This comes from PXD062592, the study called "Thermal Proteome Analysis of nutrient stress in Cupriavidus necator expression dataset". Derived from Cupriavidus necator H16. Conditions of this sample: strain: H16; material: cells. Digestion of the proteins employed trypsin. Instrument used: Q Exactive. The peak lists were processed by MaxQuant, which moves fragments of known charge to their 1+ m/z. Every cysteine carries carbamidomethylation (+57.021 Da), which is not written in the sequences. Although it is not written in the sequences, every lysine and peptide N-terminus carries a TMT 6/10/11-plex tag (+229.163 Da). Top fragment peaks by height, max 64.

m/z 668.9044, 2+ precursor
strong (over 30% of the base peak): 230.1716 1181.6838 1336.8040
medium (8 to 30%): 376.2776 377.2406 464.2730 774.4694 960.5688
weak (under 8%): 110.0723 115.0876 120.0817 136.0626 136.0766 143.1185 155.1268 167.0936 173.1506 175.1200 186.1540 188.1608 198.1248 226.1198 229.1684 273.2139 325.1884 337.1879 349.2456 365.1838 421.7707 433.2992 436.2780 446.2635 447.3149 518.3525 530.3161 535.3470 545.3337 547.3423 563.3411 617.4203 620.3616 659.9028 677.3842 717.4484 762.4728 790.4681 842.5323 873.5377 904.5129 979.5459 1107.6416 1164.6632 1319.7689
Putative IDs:
1. FSVGGINGK (99%)
Mods: only the fixed ones | Precursor mass error: +2.0 ppm | Intensity explained: 69% | Bonds covered: 8 of 8 | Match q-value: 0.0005 | Protein match: DoxX family protein (H16_A1579, Q0KBB0)
Fragment ions:
120.0817,imm F
230.1716,cleaved tag
349.2456,a1
376.2776,y1
377.2406,b1
433.2992,y2
436.2780,a2
446.2635,b2-H2O
464.2730,b2
530.3161,y3-NH3
535.3470,a3
545.3337,b3-H2O
547.3423,y3
563.3411,b3
620.3616,b4
659.9028,precursor-H2O(2+)
677.3842,b5
717.4484,y5
762.4728,a6
774.4694,y6
790.4681,b6
873.5377,y7
904.5129,b7
960.5688,y8
1336.8040,precursor